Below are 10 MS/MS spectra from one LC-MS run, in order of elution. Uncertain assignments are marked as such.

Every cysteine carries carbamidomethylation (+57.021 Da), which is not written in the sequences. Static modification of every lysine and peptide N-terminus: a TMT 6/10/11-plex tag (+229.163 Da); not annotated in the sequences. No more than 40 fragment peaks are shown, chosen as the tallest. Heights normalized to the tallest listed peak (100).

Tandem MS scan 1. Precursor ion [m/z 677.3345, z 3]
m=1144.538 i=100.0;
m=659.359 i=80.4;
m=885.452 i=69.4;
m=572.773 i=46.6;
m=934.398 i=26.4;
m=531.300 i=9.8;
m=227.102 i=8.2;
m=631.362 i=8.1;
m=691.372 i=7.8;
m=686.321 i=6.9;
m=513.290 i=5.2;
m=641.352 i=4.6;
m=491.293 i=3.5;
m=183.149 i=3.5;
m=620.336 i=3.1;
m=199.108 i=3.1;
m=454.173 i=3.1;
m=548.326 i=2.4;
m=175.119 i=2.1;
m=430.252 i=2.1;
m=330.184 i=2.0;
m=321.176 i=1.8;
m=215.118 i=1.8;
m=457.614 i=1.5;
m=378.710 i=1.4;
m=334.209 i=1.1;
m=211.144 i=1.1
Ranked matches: no confident match

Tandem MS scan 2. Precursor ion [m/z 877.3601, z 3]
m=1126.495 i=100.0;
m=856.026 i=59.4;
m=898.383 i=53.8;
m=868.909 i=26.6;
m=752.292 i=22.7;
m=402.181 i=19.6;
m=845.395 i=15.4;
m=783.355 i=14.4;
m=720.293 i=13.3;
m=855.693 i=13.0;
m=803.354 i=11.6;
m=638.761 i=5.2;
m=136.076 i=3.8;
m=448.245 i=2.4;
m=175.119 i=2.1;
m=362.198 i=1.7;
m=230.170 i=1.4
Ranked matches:
  SMGYDDLDYGM[+15.9949]MSDY[+79.9663]GTARR as its M+1 isotope, 45%
  SMGYDDLDYGMM[+15.9949]SDY[+79.9663]GTARR as its M+1 isotope, 40%
Protein: Catenin delta-1 (CTNND1, O60716)
Interpreted peaks (first sequence): 136.076 -> immonium Y, 175.119 -> y1, 230.170 -> whole tag, 402.181 -> y6++, 448.245 -> b2, 720.293 -> y12-CH4SO++, 752.292 -> y12++, 783.355 -> b5, 803.354 -> y6, 855.693 -> precursor-CH4SO+++, 856.026 -> precursor-CH4SO+++ isotope, 898.383 -> b6, 1126.495 -> b8

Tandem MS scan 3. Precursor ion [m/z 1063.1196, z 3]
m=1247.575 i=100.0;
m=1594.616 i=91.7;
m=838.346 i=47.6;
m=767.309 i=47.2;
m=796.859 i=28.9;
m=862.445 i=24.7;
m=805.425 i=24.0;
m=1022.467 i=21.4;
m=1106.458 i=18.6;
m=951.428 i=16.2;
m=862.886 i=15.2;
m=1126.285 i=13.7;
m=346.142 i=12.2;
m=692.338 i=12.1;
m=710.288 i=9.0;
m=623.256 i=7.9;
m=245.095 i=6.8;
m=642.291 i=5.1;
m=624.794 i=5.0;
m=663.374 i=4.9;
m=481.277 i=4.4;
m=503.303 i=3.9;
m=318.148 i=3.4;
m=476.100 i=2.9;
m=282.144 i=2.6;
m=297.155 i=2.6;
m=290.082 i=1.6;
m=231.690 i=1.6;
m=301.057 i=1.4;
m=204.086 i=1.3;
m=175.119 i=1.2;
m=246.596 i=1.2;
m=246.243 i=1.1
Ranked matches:
  SSSSNLGADDGY[+79.9663]MPM[+15.9949]TPGAALAGSGSGSCR as its M+1 isotope, 85%
Protein: Insulin receptor substrate 2 (IRS2, Q9Y4H2)
Interpreted peaks: 175.119 -> y1, 245.095 -> internal PM[+15.9949], 297.155 -> internal PGAA, 301.057 -> internal GY[+79.9663], 346.142 -> internal PM[+15.9949]T, 481.277 -> internal PGAALA, 623.256 -> y6, 692.338 -> b5, 710.288 -> y7, 767.309 -> y8, 796.859 -> y17++, 805.425 -> b6, 838.346 -> y9, 862.445 -> b7, 951.428 -> y10, 1022.467 -> y11, 1247.575 -> y14, 1594.616 -> b13

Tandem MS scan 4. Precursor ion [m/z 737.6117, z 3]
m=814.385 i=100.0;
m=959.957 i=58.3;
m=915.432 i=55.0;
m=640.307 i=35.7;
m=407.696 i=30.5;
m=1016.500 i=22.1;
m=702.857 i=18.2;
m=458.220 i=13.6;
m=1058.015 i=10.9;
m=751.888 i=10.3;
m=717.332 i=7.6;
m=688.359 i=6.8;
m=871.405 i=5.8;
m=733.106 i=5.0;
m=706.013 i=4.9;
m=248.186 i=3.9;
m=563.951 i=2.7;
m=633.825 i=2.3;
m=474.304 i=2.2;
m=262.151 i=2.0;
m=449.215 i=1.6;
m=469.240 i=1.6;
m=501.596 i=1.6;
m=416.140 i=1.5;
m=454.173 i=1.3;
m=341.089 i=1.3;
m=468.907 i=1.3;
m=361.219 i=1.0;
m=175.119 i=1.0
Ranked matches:
  T[+79.9663]AGT[+79.9663]S[+79.9663]FMMTPY[+79.9663]VVTR, 35%
  T[+79.9663]AGTS[+79.9663]FMMT[+79.9663]PY[+79.9663]VVTR, 5%
  TAGT[+79.9663]S[+79.9663]FMMT[+79.9663]PY[+79.9663]VVTR, 5%
  T[+79.9663]AGT[+79.9663]SFMMT[+79.9663]PY[+79.9663]VVTR, 5%
Interpreted peaks (first sequence): 175.119 -> y1, 341.089 -> internal PY[+79.9663], 407.696 -> y6++, 449.215 -> y7-H2O++, 458.220 -> y7++, 474.304 -> y4, 717.332 -> y5, 814.385 -> y6, 915.432 -> y7

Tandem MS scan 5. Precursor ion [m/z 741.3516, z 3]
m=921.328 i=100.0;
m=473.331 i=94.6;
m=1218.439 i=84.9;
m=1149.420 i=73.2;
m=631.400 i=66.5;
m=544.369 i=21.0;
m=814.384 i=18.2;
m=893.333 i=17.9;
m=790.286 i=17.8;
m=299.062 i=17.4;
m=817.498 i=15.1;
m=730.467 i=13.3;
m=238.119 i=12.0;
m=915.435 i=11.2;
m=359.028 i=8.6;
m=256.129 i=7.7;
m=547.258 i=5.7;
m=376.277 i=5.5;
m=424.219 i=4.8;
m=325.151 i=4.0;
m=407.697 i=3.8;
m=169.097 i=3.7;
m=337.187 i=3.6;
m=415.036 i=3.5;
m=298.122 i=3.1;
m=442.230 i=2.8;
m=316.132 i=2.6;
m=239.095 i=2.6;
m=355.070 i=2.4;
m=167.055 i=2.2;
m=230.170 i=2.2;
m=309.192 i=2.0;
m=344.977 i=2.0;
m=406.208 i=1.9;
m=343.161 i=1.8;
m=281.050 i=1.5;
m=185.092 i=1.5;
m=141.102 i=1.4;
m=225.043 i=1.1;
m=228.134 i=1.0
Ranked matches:
  SDDY[+79.9663]MPMSPASVSAPK as its M+1 isotope, 99%
Protein: Insulin receptor substrate 2 (IRS2, Q9Y4H2)
Interpreted peaks: 141.102 -> internal PA-CO, 169.097 -> internal PA, 185.092 -> internal SP, 230.170 -> whole tag, 238.119 -> internal SPA-H2O, 256.129 -> internal SPA, 298.122 -> internal PMS-H2O, 316.132 -> internal PMS, 343.161 -> internal SPAS, 376.277 -> y1, 442.230 -> internal PASVS, 473.331 -> y2, 544.369 -> y3, 547.258 -> b3, 631.400 -> y4, 730.467 -> y5, 790.286 -> b4, 817.498 -> y6, 893.333 -> a5, 921.328 -> b5, 1149.420 -> b7, 1218.439 -> b8-H2O

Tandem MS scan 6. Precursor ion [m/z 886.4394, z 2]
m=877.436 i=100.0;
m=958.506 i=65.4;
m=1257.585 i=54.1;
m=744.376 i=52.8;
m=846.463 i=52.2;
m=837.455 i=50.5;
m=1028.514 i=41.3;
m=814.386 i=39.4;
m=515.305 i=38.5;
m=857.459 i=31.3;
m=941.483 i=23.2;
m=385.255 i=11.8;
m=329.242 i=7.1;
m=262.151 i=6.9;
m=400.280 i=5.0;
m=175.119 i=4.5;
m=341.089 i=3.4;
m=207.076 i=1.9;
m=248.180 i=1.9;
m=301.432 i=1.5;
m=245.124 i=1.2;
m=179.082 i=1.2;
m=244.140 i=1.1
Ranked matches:
  VADNDITPY[+79.9663]LVSR, 90%
Error: -6.4 ppm
Protein: Serine/threonine-protein kinase PRP4 homolog (PRP4K, Q13523)
Interpreted peaks: 175.119 -> y1, 244.140 -> y2-H2O, 245.124 -> y2-NH3, 262.151 -> y2, 329.242 -> b1, 341.089 -> internal PY[+79.9663], 400.280 -> b2, 515.305 -> b3, 744.376 -> b5, 814.386 -> y6, 837.455 -> precursor-H3PO4++, 857.459 -> b6, 877.436 -> precursor-H2O++, 941.483 -> b7-NH3, 958.506 -> b7, 1028.514 -> y8, 1257.585 -> y10

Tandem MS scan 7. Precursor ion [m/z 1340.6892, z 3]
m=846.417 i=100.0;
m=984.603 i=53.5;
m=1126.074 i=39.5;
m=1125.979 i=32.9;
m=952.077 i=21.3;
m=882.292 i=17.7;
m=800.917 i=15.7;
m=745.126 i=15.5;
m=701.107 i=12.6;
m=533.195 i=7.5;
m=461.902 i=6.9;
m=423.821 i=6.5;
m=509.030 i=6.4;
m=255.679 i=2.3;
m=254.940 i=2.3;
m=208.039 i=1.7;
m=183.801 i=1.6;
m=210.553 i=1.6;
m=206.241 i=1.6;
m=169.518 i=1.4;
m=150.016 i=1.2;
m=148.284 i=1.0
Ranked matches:
  SREEDPTLTEEEISAMY[+79.9663]SSVNKPGQLVNK as its M+1 isotope, 20%
  SREEDPTLTEEEIS[+79.9663]AMYSSVNKPGQLVNK as its M+1 isotope, 5%
  SREEDPT[+79.9663]LTEEEISAMYSSVNKPGQLVNK as its M+1 isotope, 5%
  SREEDPTLTEEEISAMYS[+79.9663]SVNKPGQLVNK as its M+1 isotope, 5%
Interpreted peaks (first sequence): 846.417 -> b5, 984.603 -> y7

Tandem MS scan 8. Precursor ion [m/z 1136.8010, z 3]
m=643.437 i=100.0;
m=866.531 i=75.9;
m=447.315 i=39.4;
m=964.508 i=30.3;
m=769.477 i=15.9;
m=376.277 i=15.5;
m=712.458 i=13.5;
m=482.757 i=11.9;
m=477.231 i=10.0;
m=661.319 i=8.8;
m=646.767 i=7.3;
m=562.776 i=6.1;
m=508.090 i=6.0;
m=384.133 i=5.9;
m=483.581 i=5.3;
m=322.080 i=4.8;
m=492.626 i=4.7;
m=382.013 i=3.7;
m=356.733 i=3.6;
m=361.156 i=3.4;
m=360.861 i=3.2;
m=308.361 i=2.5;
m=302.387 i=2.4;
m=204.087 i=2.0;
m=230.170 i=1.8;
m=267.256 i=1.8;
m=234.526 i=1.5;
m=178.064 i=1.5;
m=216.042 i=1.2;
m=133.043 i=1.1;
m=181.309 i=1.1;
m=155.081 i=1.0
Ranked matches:
  CSPSGDSEGGEY[+79.9663]CSILDCCPGS[+79.9663]PVAK as its M+1 isotope, 60%
  CSPSGDSEGGEYCS[+79.9663]ILDCCPGS[+79.9663]PVAK as its M+1 isotope, 15%
  CSPSGDS[+79.9663]EGGEYCSILDCCPGS[+79.9663]PVAK as its M+1 isotope, 10%
Protein: Inactive tyrosine-protein kinase PRAG1 (PRAG1, Q86YV5)
Interpreted peaks (first sequence): 133.043 -> immonium C(cam), 155.081 -> internal PG, 216.042 -> immonium Y(ph), 230.170 -> whole tag, 322.080 -> internal PGS[+79.9663], 356.733 -> y5-H3PO4++, 361.156 -> internal CSI, 376.277 -> y1, 447.315 -> y2, 477.231 -> b2, 482.757 -> y7++, 562.776 -> y8++, 643.437 -> y4, 661.319 -> b4, 712.458 -> y5-H3PO4, 769.477 -> y6-H3PO4, 866.531 -> y7-H3PO4, 964.508 -> y7

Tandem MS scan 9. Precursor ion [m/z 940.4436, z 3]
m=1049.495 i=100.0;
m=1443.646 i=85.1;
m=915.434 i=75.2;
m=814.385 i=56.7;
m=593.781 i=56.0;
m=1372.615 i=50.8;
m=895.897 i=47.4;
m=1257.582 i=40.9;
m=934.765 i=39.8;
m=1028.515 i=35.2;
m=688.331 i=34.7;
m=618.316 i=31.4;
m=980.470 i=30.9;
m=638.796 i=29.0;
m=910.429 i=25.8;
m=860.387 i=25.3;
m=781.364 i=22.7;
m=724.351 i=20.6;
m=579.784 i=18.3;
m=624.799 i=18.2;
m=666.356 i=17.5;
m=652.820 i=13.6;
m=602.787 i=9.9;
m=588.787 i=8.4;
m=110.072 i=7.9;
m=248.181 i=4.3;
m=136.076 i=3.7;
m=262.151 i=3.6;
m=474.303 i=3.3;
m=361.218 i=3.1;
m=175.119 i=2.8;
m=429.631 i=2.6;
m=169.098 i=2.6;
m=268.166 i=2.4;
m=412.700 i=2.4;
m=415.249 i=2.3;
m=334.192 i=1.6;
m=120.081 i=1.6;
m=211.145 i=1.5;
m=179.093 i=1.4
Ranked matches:
  LSVM[+15.9949]EEDQACAMESRRFEETR, 20%
  LLACPSVCRCDRNFVYCNER as its M+1 isotope, 20%
  LLACPSVCRCDRN[+0.9840]FVYCNER, 10%
Interpreted peaks (first sequence): 120.081 -> immonium F, 175.119 -> y1, 934.765 -> precursor-NH3+++, 1049.495 -> b7

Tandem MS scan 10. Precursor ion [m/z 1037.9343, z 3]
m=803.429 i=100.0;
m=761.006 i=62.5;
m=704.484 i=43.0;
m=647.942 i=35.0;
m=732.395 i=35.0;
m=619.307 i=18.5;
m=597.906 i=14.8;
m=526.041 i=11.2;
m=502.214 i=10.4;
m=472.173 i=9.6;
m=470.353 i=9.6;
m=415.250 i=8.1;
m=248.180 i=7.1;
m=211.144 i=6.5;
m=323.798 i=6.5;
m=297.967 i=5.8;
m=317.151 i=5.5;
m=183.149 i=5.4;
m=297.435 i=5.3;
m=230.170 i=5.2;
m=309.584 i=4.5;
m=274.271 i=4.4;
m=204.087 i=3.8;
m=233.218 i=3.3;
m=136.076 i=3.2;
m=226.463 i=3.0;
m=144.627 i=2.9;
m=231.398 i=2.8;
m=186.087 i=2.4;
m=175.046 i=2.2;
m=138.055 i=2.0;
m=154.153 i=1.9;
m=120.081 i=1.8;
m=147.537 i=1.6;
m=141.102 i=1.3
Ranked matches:
  NAIKVPIVINPNAYDNLAIY[+79.9663]K as its M+1 isotope, 70%
Interpreted peaks: 136.076 -> immonium Y, 183.149 -> internal PI-CO, 186.087 -> internal NA, 211.144 -> internal PI, 230.170 -> whole tag, 415.250 -> b2, 597.906 -> b7++, 619.307 -> y2, 732.395 -> y3, 761.006 -> b10++, 803.429 -> y4

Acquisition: In terms of species, the sample is from Homo sapiens. Sample details: material: KRAS G12C lung cancer cell lines; genotype: KRAS G12C; extract: phosphotyrosine peptide enrichment (anti-pY-1000 and IMAC). The protease here was trypsin. Instrument: Q Exactive.